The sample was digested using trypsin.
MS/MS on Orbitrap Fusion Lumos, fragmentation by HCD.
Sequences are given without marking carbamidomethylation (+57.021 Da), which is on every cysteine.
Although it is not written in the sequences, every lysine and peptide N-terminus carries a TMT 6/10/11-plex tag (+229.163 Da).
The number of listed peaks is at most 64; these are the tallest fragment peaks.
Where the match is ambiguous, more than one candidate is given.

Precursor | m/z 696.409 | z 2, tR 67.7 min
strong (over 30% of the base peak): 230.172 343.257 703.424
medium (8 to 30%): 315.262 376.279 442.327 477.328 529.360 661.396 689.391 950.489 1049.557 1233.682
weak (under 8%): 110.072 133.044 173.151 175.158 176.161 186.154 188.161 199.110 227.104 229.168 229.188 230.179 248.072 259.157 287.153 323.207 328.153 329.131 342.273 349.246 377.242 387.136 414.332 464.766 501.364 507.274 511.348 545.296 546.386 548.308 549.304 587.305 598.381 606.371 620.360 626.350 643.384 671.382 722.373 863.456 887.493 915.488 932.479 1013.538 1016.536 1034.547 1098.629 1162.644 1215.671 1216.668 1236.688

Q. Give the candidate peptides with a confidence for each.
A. LVSCPETK (prob. 99%)

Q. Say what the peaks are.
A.
133.044 immonium C(cam)
199.110 PE-CO internal
227.104 PE internal
230.172 intact tag
248.072 SC internal
315.262 a1
328.153 PET internal
343.257 b1
376.279 y1
387.136 CPE internal
414.332 a2
442.327 b2
477.328 y2
501.364 a3
511.348 b3-H2O
529.360 b3
606.371 y3
661.396 a4
671.382 b4-H2O
689.391 b4
703.424 y4
863.456 y5
887.493 a6
915.488 b6
932.479 y6-H2O
950.489 y6
1016.536 b7
1049.557 y7

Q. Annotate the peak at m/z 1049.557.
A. Assignment for m/z 1049.557: y7, i.e. the last 7 residues (VSCPETK), charge 1+.

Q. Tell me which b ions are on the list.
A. b1, b2, b3, b4, b6 and b7.

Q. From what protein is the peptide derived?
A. Beta-lactamase domain protein (Dhaf_3607, B8FQT7), residues 16 to 23.

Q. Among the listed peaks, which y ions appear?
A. y1, y2, y3, y4, y5, y6 and y7.